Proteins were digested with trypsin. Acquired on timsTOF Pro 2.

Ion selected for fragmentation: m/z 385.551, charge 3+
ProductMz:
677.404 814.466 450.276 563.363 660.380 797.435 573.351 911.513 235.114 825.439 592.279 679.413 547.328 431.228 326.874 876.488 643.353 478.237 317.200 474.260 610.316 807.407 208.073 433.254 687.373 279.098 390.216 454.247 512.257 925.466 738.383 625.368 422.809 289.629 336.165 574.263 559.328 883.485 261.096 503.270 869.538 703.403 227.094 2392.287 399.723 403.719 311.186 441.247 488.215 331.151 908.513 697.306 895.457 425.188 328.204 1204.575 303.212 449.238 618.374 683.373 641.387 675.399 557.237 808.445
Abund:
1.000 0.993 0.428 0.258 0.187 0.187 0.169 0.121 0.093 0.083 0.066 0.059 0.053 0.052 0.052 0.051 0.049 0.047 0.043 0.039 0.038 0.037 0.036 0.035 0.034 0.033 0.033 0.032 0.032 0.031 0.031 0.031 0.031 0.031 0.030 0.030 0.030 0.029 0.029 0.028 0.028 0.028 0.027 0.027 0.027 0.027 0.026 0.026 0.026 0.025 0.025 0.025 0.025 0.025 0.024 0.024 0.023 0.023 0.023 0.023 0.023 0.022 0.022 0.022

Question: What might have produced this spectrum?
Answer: DKPHNIFKR
Confidence in the match: confident, 99%

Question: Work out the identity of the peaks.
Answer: y2 = 303.212; y3-17 = 433.254; y3 = 450.276; b4 = 478.237; internal-HNIF = 512.257; y4 = 563.363; b5-18 = 574.263; b5 = 592.279; y5-17 = 660.380; y5 = 677.404; y6-17 = 797.435; y6 = 814.466; y7 = 911.513